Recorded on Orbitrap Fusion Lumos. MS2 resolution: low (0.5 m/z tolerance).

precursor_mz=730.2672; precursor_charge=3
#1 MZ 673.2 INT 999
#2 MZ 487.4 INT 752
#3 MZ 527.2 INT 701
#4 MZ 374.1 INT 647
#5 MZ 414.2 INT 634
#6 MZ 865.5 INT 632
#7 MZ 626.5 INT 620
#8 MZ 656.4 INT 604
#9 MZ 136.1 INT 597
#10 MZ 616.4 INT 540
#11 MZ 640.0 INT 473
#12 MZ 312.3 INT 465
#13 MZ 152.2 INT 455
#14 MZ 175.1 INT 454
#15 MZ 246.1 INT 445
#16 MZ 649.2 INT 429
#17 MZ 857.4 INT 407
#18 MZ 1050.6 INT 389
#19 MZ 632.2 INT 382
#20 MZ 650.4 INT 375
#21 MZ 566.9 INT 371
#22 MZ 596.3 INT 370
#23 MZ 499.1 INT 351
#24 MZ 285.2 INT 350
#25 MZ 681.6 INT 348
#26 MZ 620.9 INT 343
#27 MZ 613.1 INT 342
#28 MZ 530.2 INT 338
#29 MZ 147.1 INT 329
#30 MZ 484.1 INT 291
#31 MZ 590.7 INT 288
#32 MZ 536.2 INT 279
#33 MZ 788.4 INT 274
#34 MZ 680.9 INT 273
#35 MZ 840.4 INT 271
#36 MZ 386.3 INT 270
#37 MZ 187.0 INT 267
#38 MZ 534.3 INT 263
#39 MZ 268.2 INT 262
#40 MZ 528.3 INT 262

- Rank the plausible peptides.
  RQELES(+79.97)DS(+79.97)ES(+79.97)DGELQAR (99%)

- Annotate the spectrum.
  y1 175.1
y2 246.1
y3 374.1
y4 487.4
y5 616.4
y6 673.2
y7 788.4
y10++ 626.5
b2 285.2
b3 414.2
b4 527.2
b5 656.4
b2-NH3 268.2
b7-H3PO4 840.4
b4 13C 528.3

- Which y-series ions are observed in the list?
  y1, y2, y3, y4, y5, y6, y7 and y10.